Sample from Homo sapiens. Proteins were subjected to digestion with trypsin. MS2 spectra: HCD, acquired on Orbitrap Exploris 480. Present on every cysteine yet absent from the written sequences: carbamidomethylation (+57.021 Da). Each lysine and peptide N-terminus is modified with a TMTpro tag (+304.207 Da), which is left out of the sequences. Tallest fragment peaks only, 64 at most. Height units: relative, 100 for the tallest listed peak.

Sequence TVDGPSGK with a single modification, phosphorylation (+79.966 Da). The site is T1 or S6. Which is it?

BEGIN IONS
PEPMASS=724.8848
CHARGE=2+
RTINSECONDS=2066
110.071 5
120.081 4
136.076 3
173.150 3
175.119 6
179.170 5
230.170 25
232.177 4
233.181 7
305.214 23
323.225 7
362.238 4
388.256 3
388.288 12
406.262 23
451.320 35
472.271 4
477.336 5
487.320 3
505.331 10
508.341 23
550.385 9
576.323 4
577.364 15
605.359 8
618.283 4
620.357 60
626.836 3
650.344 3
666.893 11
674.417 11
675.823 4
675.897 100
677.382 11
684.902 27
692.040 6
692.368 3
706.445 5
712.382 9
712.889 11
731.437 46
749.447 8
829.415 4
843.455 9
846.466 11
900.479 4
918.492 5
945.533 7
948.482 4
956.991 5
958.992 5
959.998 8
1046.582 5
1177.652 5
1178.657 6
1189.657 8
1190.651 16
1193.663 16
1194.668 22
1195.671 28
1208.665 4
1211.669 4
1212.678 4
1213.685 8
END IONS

A modification at S6 accounts for b1 at 406.262, b3 at 620.357 and b4 at 677.382, whereas one at T1 does not. The peptide is TVDGPS(+79.97)GK; the site is S6.

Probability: 0.99
Fragment assignments: 305.214 intact tag, 406.262 b1, 451.320 y1, 477.336 a2, 487.320 b2-H2O, 505.331 b2, 508.341 y2, 577.364 y3-H3PO4, 620.357 b3, 674.417 y4-H3PO4, 675.897 parent-H3PO4++, 677.382 b4, 731.437 y5-H3PO4, 829.415 y5, 843.455 b6-H3PO4, 846.466 y6-H3PO4, 900.479 b7-H3PO4, 945.533 y7-H3PO4